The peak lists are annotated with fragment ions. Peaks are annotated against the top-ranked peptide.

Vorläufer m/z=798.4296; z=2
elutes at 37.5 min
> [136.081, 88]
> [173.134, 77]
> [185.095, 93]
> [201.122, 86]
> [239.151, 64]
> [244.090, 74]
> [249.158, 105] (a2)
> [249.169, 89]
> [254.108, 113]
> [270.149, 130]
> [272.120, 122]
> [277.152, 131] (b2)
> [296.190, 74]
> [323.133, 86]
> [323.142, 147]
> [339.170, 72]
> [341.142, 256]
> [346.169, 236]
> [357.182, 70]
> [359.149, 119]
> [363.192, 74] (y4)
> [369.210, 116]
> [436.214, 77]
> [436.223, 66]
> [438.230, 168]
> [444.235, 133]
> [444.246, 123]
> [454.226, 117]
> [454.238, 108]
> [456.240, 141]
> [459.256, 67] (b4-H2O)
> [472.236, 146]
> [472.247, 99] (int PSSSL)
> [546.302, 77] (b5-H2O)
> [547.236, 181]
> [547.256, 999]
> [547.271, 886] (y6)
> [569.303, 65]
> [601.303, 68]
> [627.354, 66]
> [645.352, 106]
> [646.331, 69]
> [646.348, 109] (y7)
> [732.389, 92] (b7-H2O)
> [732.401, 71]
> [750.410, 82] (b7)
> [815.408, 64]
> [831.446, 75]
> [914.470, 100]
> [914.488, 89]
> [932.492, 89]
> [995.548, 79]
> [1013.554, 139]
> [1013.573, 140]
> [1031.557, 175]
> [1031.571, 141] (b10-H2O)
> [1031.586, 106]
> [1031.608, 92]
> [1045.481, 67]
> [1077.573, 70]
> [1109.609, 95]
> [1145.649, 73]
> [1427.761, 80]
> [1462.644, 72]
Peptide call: LYSLSSVVTVPSSSLG (fairly confident, 90%)
Monoisotopic mass: 1594.8454 Da | Precursor error: -0.5 ppm | Bond coverage: 5 of 15 | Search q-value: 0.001 | Order not fixed by the main ion series: L1-Y2, S3-V7, V8-T9, P11-S12, S13-G16

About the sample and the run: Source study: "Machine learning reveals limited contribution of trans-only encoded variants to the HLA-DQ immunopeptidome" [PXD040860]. Sample source (organism): Homo sapiens. Recorded for this sample: run type: fraction series; strain: IHW09052; material: HLA-homozygous B lymphoblastoid cells; medium: RPMI with 15% fetal bovine serum and sodium pyruvate; extract: HLA-DQ-bound peptides (SPVL3 antibody affinity eluate); fraction: RP-HPLC fraction 24. Prep note: protease digestion skipped. These spectra were measured on TripleTOF 5600.